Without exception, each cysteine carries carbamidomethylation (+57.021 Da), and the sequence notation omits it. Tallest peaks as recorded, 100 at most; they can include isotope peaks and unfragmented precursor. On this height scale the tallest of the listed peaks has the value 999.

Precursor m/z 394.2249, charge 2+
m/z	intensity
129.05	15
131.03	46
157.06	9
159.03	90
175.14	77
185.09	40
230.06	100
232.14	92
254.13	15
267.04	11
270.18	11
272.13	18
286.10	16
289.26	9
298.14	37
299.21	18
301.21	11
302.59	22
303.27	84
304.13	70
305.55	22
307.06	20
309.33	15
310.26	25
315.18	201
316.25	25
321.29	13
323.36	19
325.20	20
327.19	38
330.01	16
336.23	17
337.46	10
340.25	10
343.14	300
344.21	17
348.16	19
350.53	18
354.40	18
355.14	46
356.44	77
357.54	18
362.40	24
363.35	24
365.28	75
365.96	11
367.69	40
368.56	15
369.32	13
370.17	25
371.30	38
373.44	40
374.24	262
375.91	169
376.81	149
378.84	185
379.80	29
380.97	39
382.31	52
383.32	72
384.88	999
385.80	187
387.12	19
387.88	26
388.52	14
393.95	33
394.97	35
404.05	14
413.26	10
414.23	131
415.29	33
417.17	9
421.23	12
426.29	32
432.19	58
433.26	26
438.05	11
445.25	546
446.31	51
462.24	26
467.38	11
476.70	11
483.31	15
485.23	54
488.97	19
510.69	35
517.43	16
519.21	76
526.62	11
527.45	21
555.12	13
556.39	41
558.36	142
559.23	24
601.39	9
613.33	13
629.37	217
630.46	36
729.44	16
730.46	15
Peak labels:
y1	175.14
y2	232.14
y3	303.27
y4	374.24
y5	445.25
y6	558.36
y7	629.37
b2	159.03
b3	230.06
b4	343.14
b5	414.23
b6	485.23
b7	556.39
b4-H2O	325.20
a2	131.03
y7++ or a4	315.18
prec-H2O++	384.88
b5 13C	415.29
y5 13C	446.31
y6 13C	559.23
y7 13C	630.46
Candidate sequences:
* SAAIAAAGR (confidence 99%)
Modified residues: none
Calculated monoisotopic mass: 786.4348 Da
Share of listed intensity explained: 58%
Bond coverage: 7 of 8
Species: Trypanosoma brucei
Precursor neutral mass: 786.435 Da

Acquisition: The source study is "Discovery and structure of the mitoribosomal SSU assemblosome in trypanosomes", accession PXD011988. The sample was prepared from Trypanosoma brucei brucei TREU927. Conditions of this sample: strain: TREU927; material: affinity-purified mitoribosomal small subunit assembly intermediate. Proteolytic enzyme: trypsin. Data acquired on LTQ Orbitrap Elite. MS2 resolution: low (0.5 m/z tolerance).